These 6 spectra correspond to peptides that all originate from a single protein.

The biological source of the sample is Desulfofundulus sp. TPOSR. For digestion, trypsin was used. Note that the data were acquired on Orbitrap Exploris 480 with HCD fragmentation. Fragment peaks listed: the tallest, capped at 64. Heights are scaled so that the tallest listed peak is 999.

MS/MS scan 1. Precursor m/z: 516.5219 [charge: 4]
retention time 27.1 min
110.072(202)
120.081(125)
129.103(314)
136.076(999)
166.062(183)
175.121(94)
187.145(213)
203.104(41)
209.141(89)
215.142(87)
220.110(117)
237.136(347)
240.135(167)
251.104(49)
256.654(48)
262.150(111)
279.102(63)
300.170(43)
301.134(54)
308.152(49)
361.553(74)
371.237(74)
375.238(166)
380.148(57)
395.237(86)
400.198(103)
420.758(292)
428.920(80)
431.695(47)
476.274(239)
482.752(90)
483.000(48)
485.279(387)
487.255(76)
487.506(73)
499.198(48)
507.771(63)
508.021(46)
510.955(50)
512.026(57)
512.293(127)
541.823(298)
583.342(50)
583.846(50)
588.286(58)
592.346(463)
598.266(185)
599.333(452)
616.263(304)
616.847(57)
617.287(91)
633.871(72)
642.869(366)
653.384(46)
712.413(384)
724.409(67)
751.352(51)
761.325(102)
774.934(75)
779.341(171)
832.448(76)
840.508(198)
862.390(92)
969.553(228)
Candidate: VHYDTYTTIEKISHLSR - 0.99
Annotated peaks:
m/z 175.121: y1
m/z 262.150: y2
m/z 375.238: y3
m/z 512.293: y4
m/z 256.654: y4++
m/z 599.333: y5
m/z 300.170: y5++
m/z 712.413: y6
m/z 840.508: y7
m/z 420.758: y7++
m/z 969.553: y8
m/z 485.279: y8++
m/z 541.823: y9++
m/z 361.553: y9+++
m/z 592.346: y10++
m/z 395.237: y10+++
m/z 642.869: y11++
m/z 428.920: y11+++
m/z 724.409: y12++
m/z 774.934: y13++
m/z 832.448: y14++
m/z 237.136: b2
m/z 400.198: b3
m/z 616.263: b5
m/z 779.341: b6
m/z 476.274: y8-H2O++
m/z 583.342: y10-H2O++
m/z 633.871: y11-H2O++
m/z 598.266: b5-H2O
m/z 761.325: b6-H2O
m/z 862.390: b7-H2O
m/z 431.695: b7-H2O++
m/z 209.141: a2
m/z 588.286: a5
m/z 512.026: precursor-H2O++++
m/z 187.145: internal TI-CO
m/z 203.104: internal TT
m/z 215.142: internal TI
m/z 380.148: internal YDT
m/z 110.072: Imm-H
m/z 136.076: Imm-Y
m/z 583.846: y10-H2O++ M+1

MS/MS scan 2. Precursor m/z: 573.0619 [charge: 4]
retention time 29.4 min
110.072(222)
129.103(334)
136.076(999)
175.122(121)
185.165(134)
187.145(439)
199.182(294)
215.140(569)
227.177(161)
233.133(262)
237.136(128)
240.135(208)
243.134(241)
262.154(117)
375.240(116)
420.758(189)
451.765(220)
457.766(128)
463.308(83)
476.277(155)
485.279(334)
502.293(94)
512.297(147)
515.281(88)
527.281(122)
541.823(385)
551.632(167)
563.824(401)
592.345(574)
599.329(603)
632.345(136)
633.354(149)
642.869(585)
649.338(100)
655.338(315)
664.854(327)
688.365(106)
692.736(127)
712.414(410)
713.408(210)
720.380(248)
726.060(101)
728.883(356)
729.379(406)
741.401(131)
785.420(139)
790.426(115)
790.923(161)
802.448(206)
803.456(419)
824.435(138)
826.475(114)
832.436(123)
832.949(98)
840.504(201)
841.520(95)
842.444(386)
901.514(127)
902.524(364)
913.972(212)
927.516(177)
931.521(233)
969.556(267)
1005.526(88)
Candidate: ILVHYDTYTTIEKISHLSR - 0.99
Annotated peaks:
m/z 175.122: y1
m/z 262.154: y2
m/z 375.240: y3
m/z 512.297: y4
m/z 599.329: y5
m/z 712.414: y6
m/z 840.504: y7
m/z 420.758: y7++
m/z 969.556: y8
m/z 485.279: y8++
m/z 541.823: y9++
m/z 592.345: y10++
m/z 642.869: y11++
m/z 832.436: y14++
m/z 913.972: y15++
m/z 655.338: y16+++
m/z 688.365: y17+++
m/z 726.060: y18+++
m/z 227.177: b2
m/z 463.308: b4
m/z 741.401: b6
m/z 842.444: b7
m/z 1005.526: b8
m/z 476.277: y8-H2O++
m/z 824.435: b7-H2O
m/z 199.182: a2
m/z 187.145: internal TI-CO
m/z 215.140: internal TI
m/z 237.136: internal VH
m/z 243.134: internal IE
m/z 110.072: Imm-H
m/z 136.076: Imm-Y

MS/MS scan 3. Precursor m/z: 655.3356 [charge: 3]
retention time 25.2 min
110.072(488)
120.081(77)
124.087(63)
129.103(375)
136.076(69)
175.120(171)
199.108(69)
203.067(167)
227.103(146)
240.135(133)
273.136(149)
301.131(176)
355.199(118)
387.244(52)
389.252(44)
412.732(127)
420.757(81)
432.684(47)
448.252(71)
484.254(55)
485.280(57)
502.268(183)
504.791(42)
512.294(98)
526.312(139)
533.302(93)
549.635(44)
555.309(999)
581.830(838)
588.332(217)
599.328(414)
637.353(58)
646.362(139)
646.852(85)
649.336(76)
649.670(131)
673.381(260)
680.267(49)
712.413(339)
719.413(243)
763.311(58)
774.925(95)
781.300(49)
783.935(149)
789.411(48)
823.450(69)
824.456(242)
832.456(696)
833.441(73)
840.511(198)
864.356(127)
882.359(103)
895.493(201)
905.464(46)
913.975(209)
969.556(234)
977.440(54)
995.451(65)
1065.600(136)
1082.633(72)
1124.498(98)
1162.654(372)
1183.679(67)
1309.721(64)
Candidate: HYDTYTTIEKISHLSR - 0.99
Annotated peaks:
m/z 175.120: y1
m/z 512.294: y4
m/z 599.328: y5
m/z 712.413: y6
m/z 840.511: y7
m/z 420.757: y7++
m/z 969.556: y8
m/z 485.280: y8++
m/z 1082.633: y9
m/z 1183.679: y10
m/z 774.925: y13++
m/z 913.975: y15++
m/z 301.131: b2
m/z 680.267: b5
m/z 882.359: b7
m/z 995.451: b8
m/z 1124.498: b9
m/z 1065.600: y9-NH3
m/z 533.302: y9-NH3++
m/z 905.464: y15-NH3++
m/z 763.311: b6-H2O
m/z 864.356: b7-H2O
m/z 432.684: b7-H2O++
m/z 977.440: b8-H2O
m/z 273.136: a2
m/z 649.336: precursor-H2O+++
m/z 649.670: precursor-NH3+++
m/z 110.072: Imm-H
m/z 136.076: Imm-Y

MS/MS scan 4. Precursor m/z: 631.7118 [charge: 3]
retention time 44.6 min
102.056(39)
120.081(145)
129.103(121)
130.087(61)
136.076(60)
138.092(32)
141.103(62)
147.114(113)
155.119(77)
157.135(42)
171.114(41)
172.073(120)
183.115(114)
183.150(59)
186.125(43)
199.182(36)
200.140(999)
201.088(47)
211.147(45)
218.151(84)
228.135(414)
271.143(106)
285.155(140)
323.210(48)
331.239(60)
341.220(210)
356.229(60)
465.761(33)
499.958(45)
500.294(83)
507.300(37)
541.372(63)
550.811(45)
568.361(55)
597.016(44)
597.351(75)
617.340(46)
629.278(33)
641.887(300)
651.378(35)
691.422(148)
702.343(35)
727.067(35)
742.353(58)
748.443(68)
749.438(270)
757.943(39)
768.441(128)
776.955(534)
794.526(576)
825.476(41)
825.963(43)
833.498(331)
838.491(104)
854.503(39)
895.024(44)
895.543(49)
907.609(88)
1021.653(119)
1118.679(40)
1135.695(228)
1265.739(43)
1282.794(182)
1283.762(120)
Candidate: NLLGNVFNNIPRPLLAK - 0.99
Annotated peaks:
m/z 147.114: y1
m/z 218.151: y2
m/z 331.239: y3
m/z 541.372: y5
m/z 794.526: y7
m/z 907.609: y8
m/z 1021.653: y9
m/z 1135.695: y10
m/z 568.361: y10++
m/z 641.887: y11++
m/z 691.422: y12++
m/z 748.443: y13++
m/z 776.955: y14++
m/z 833.498: y15++
m/z 228.135: b2
m/z 341.220: b3
m/z 838.491: b15++
m/z 129.103: y1-H2O
m/z 130.087: y1-NH3
m/z 1118.679: y10-NH3
m/z 1265.739: y11-NH3
m/z 768.441: y14-NH3++
m/z 323.210: b3-H2O
m/z 200.140: a2
m/z 171.114: internal LG
m/z 172.073: internal GN
m/z 271.143: internal GNV
m/z 285.155: internal LGN
m/z 120.081: Imm-F

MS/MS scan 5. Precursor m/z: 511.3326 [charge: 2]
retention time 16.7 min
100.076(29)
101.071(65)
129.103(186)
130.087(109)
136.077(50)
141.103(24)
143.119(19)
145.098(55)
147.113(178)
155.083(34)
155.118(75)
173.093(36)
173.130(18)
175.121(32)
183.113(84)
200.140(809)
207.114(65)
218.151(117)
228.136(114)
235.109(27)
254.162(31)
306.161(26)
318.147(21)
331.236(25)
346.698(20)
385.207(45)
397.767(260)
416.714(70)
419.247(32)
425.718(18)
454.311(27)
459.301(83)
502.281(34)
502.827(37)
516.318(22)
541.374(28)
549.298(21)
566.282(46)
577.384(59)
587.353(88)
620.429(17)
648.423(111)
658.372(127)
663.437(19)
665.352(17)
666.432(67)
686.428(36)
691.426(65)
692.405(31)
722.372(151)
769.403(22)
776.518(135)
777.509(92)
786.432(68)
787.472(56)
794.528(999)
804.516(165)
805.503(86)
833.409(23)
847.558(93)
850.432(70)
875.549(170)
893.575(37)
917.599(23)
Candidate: NIPRPLLAK - 0.99
Annotated peaks:
m/z 147.113: y1
m/z 218.151: y2
m/z 331.236: y3
m/z 541.374: y5
m/z 794.528: y7
m/z 397.767: y7++
m/z 454.311: y8++
m/z 228.136: b2
m/z 691.426: b6
m/z 804.516: b7
m/z 875.549: b8
m/z 129.103: y1-H2O
m/z 130.087: y1-NH3
m/z 777.509: y7-NH3
m/z 200.140: a2
m/z 663.437: a6
m/z 776.518: a7
m/z 847.558: a8
m/z 254.162: internal PR
m/z 577.384: internal PRPLL
m/z 648.423: internal PRPLLA

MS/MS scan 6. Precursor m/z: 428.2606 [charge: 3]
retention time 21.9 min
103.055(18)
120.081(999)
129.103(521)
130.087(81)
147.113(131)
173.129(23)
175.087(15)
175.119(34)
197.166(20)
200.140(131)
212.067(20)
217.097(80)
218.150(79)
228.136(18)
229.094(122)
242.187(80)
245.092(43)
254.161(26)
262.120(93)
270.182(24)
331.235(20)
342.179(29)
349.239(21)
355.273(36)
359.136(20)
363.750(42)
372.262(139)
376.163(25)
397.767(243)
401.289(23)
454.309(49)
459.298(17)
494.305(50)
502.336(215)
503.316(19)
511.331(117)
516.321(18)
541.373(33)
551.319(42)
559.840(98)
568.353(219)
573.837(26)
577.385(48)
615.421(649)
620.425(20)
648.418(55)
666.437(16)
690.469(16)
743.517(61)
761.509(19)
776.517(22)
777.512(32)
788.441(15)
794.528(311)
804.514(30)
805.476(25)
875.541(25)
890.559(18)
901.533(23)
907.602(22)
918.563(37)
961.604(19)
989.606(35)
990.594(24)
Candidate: FNNIPRPLLAK - 0.99
Annotated peaks:
m/z 147.113: y1
m/z 218.150: y2
m/z 331.235: y3
m/z 541.373: y5
m/z 349.239: y6++
m/z 794.528: y7
m/z 397.767: y7++
m/z 454.309: y8++
m/z 511.331: y9++
m/z 568.353: y10++
m/z 262.120: b2
m/z 376.163: b3
m/z 129.103: y1-H2O
m/z 130.087: y1-NH3
m/z 200.140: y2-H2O
m/z 559.840: y10-NH3++
m/z 245.092: b2-NH3
m/z 359.136: b3-NH3
m/z 228.136: internal NI
m/z 229.094: internal NN
m/z 254.161: internal PR
m/z 342.179: internal NNI
m/z 577.385: internal PRPLL
m/z 648.418: internal PRPLLA
m/z 120.081: Imm-F

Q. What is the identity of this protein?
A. DRTGG domain-containing protein (SAMN02745219_01242, A0A1M6EMC6, Desulfofundulus thermosubterraneus).

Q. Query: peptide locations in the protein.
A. NLLGNVFNNIPRPLLAK (161-177), FNNIPRPLLAK (167-177), NIPRPLLAK (169-177), ILVHYDTYTTIEKISHLSR (300-318), VHYDTYTTIEKISHLSR (302-318), HYDTYTTIEKISHLSR (303-318).

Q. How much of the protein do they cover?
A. They cover 36 of 349 residues (10%).